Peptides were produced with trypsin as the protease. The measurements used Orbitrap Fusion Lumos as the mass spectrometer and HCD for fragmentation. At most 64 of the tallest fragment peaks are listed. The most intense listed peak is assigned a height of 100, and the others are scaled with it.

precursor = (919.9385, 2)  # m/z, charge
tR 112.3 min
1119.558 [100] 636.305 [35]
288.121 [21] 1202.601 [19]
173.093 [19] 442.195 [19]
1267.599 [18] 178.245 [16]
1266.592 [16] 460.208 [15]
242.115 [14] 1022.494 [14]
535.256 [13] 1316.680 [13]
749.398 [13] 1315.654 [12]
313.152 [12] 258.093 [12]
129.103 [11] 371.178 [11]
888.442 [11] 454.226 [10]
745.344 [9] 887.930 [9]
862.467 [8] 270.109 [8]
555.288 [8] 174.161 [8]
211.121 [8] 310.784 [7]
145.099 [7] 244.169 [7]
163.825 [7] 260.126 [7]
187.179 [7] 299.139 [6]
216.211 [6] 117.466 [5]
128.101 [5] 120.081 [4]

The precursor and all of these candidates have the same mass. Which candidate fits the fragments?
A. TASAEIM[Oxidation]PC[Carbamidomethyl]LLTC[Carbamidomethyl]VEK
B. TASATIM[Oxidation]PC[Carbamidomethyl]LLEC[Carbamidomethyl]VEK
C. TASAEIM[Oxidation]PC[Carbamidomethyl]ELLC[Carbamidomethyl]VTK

Answer: A
The counts of b and y ions that match are 10 for A, 3 for B and 7 for C.

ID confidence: firm
Peaks accounted for:
129.103 → y1-18
145.099 → a2
173.093 → b2
242.115 → b3-18
258.093 → internal-PC[Carbamidomethyl]
260.126 → b3
270.109 → internal-SAE-18
288.121 → internal-SAE
313.152 → b4-18
371.178 → internal-PC[Carbamidomethyl]L
442.195 → b5-18
460.208 → b5
535.256 → y4
555.288 → b6-18
636.305 → y5
745.344 → internal-PC[Carbamidomethyl]LLTC[Carbamidomethyl]
749.398 → y6
862.467 → y7
1022.494 → y8
1119.558 → y9
1202.601 → y10-64
1266.592 → y10
1267.599 → y10 isotope